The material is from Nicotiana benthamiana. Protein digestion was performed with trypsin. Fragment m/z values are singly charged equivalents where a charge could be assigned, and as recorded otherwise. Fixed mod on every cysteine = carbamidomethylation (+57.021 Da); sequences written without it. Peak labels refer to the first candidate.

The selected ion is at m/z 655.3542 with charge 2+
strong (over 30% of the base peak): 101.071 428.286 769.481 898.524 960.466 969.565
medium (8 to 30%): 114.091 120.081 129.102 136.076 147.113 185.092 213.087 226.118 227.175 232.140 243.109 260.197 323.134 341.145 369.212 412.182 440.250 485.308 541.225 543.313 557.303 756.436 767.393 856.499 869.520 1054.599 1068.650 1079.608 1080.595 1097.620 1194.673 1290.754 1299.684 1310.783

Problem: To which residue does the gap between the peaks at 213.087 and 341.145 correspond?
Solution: The spacing comes out at 128.058. That corresponds to glutamine (Q), residue mass 128.059.

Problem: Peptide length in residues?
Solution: A total of 12 residues.

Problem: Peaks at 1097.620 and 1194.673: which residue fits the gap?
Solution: The residue matching the gap of 97.053 is proline (P), residue mass 97.053.

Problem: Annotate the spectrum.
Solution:
y4 428.286
y9 969.565
immonium Q 101.071
y8 898.524
y7 769.481
b3 341.145
a2 185.092
b4 412.182
y5 543.313
int PQ 226.118
b5 541.225
y1 147.113
int LI 227.175
y1-H2O 129.102
b2 213.087
y10 1097.620
y2 260.197
y10-NH3 1080.595
y11 1194.673
y10-H2O 1079.608
b7 767.393
b3-H2O 323.134

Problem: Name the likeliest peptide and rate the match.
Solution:
* DPQAELIDPALK - very strong

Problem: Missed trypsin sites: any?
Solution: Missed cleavages: none.

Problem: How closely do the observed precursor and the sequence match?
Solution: That is an error of +1.0 ppm, since the calculated m/z is 655.3535.

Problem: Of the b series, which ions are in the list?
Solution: b2, b3, b4, b5 and b7.

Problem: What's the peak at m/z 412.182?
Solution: What appears at m/z 412.182 is b4, namely the first 4 residues (DPQA), charge 1+.